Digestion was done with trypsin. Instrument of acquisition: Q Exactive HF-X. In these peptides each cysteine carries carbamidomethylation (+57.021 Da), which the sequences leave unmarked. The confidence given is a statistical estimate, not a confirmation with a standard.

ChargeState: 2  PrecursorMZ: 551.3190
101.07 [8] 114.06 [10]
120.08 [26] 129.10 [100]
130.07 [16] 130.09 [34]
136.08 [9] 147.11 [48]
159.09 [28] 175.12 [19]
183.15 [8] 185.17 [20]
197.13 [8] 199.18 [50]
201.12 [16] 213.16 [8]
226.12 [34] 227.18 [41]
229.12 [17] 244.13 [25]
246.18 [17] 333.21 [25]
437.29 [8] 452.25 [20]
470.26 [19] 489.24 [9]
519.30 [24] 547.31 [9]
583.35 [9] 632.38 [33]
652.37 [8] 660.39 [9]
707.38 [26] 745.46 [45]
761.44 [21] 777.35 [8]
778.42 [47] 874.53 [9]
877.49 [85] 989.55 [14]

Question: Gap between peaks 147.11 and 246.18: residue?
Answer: The separation is 99.07, consistent with valine (V) at residue mass 99.07.

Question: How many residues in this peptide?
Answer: A total of 9 residues.

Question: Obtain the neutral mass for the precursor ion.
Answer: 1100.623 Da, found by subtracting 1.00728 from the m/z and multiplying the difference by 2.

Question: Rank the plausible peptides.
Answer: (ac)-ADKLLWSVK
ID confidence: 0.99
Close rivals: none in contention

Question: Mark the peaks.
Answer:
147.11  y1
246.18  y2
333.21  y3
519.30  y4
632.38  y5
745.46  y6
437.29  y7++
114.06  b1
470.26  b4
583.35  b5
129.10  y1-H2O
130.09  y1-NH3
452.25  b4-H2O
159.09  imm W

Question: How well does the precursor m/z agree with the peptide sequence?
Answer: m/z (calc) = 551.3188; error = +0.4 ppm.

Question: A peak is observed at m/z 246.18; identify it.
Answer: The peak at m/z 246.18 is y2: the last 2 residues (VK), charge 1+.

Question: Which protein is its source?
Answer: Myotrophin (DPMN_006282, A0A9D4RXL2, Dreissena polymorpha), residues 2 to 10.